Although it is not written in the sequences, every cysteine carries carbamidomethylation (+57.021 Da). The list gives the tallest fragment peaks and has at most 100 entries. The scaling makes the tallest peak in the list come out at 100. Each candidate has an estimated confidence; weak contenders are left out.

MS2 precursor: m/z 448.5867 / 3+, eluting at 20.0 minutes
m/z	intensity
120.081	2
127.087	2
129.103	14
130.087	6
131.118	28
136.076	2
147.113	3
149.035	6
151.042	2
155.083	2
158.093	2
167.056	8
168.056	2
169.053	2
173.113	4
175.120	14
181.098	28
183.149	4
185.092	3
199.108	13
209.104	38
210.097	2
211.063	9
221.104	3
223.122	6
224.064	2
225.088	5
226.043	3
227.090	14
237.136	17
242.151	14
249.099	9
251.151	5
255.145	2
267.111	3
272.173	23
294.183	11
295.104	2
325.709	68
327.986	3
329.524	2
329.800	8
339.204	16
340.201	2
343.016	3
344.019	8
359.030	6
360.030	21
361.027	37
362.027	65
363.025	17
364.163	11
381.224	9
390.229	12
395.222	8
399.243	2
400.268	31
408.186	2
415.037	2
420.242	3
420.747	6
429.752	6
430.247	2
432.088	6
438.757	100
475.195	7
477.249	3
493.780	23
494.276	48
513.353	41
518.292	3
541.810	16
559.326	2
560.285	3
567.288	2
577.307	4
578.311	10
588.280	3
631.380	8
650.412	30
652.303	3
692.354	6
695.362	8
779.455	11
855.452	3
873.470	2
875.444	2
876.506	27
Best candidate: EPLQPEHIKPR [99%]
Modified residues: none | Elemental formula: C60H98N18O17 | Calculated mass: 1342.7357 Da | Intensity explained: 51% | Cleavages seen: 8 of 10 | Protein: Probable phosphoketolase (BAB2_0836, Q2YK44) | Protein's organism: Brucella abortus | Observed mass: 1342.738 Da | Order not fixed by the main ion series: E1-P2, L3-Q4
Peak labels: 175.120 [y1]; 272.173 [y2]; 400.268 [y3]; 513.353 [y4]; 650.412 [y5]; 325.709 [y5++]; 779.455 [y6]; 390.229 [y6++]; 876.506 [y7]; 438.757 [y7++]; 559.326 [y9++]; 158.093 [y1-NH3]; 255.145 [y2-NH3]; 381.224 [y6-H2O++]; 429.752 [y7-H2O++]; 430.247 [y7-NH3++]; 493.780 [y8-H2O++]; 494.276 [y8-NH3++]; 199.108 [a2]; 242.151 [internal LQ]; 249.099 [internal EH-H2O]; 251.151 [internal HI]; 267.111 [internal EH]; 339.204 [internal PLQ]; 364.163 [internal PEH]; 477.249 [internal PEHI]

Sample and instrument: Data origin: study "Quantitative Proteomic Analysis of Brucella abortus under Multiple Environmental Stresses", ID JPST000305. The sample material stems from Brucella abortus. Conditions of this sample: strain: 104-M; material: cells. The proteins underwent trypsin digestion. The instrument in this experiment was Q Exactive.